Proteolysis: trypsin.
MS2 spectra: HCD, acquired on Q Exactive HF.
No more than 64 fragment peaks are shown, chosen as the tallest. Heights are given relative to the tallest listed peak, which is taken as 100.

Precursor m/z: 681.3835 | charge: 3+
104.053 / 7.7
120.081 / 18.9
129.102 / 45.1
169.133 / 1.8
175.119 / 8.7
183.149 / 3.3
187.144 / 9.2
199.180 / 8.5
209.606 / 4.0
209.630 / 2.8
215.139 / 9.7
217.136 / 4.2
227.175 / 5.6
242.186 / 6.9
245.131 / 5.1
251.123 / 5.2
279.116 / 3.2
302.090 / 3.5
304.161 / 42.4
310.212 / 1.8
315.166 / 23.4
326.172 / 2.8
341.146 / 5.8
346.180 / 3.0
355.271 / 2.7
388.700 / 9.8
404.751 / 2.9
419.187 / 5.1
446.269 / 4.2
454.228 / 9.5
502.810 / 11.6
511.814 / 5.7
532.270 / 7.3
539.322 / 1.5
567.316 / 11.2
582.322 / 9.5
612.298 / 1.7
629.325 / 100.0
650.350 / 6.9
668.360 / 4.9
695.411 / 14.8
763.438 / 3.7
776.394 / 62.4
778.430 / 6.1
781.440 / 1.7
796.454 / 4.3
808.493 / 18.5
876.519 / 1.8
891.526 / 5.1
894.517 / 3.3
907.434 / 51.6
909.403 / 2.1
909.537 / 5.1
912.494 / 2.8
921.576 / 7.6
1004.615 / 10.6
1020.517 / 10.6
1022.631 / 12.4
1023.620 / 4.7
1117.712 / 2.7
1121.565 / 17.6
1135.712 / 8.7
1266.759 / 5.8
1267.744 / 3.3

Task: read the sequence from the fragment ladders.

Charge 3+ and m/z 681.3835 put the neutral mass of the precursor at 2041.129 Da.

We read the y series from the C-terminus, starting from water plus a proton (19.018):
y1 175.119: +156.101 = R
y2 304.161: +129.042 = E
y3 419.187: +115.026 = D
y4 532.270: +113.083 = L/I
y5 629.325: +97.055 = P
y6 776.394: +147.069 = F
y7 907.434: +131.040 = M
y8 1020.517: +113.083 = L/I
y9 1121.565: +101.048 = T
From the end of the y ladder to the whole peptide (MH+): 920.57 = residues not identified by this step

b series from the N-terminal end, starting value H+ (1.007):
b2 227.175: +226.168 = perhaps L/I + L/I
b3 355.271: +128.096 = K
b? 695.411: +340.140 = residues not identified by this step
b? 808.493: +113.082 = L/I
b? 921.576: +113.083 = L/I
b? 1022.631: +101.055 = T
b? 1135.712: +113.081 = L/I
b? 1266.759: +131.047 = M

From these steps alone: (226.168 Da)K(340.140 Da)LLTLMFPLDER. Mass does not tell L from I, so L stands for either.

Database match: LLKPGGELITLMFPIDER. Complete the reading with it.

226.168: LL, 226.168 by calculation
340.140: PGGE, 340.138 by calculation
The peptide's calculated mass is 2041.128 Da.

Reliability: confident, 99%
Identified fragments:
y1: 175.119
y2: 304.161
y3: 419.187
y4: 532.270
y5: 629.325
y5++: 315.166
y6: 776.394
y6++: 388.700
y7: 907.434
y8: 1020.517
y9: 1121.565
b2: 227.175
b3: 355.271
b7: 695.411
b8: 808.493
b8++: 404.751
b9: 921.576
b10: 1022.631
b10++: 511.814
b11: 1135.712
b12: 1266.759
y5-NH3: 612.298
b3-H2O++: 169.133
b10-H2O: 1004.615
b10-H2O++: 502.810
a2: 199.180
IT-CO internal: 187.144
IT internal: 215.139
LM-CO internal: 217.136
LK internal: 242.186
LM internal: 245.131
MF-CO internal: 251.123
MF internal: 279.116
PID internal: 326.172
PGGE internal: 341.146
TLM internal: 346.180
PGGEL internal: 454.228
PGGELI internal: 567.316
imm. M: 104.053
imm. F: 120.081